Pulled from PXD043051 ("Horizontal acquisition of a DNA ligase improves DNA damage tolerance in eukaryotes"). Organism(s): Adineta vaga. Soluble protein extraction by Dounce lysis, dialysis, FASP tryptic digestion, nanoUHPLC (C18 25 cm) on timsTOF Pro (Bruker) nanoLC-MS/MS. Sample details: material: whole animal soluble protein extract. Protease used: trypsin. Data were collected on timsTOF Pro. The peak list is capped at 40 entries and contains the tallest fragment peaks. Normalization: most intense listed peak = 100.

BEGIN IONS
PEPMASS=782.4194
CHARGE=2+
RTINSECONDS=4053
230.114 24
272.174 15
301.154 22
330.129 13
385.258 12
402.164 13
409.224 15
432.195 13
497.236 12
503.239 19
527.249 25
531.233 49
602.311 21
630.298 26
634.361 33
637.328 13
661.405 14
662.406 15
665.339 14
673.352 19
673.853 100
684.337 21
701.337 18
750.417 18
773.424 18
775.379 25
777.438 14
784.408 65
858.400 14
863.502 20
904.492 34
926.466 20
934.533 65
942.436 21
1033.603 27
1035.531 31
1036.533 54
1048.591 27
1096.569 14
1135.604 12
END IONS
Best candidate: (-17.03)-QANPHVALLIDAYR 99%
Molecular formula: C71H110N20O20
Calculated monoisotopic mass: 1562.8205 Da
Intensity explained: 32%
Bond coverage: 7 of 13
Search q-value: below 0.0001
Observed mass: 1562.824 Da
Order not fixed by the main ion series: Q1-N3, P4-H5, I10-D11, A12-R14
Peak assignments: 409.224 [y3+]; 503.239 [a5+]; 531.233 [b5+]; 630.298 [b6+]; 634.361 [y11++]; 637.328 [y5+]; 701.337 [b7+]; 750.417 [y6+]; 773.424 [p-H2O++]; 863.502 [y7+]; 934.533 [y8+]; 1033.603 [y9+]
Likely co-fragmented peptide: TDPNVMQDYLLPR/2 at m/z 781.39, with 272.174 [y2+]; 385.258 [y3+]; 527.249 [b5+]; 661.405 [y5+]; 904.492 [y7+]; 1035.531 [y8+]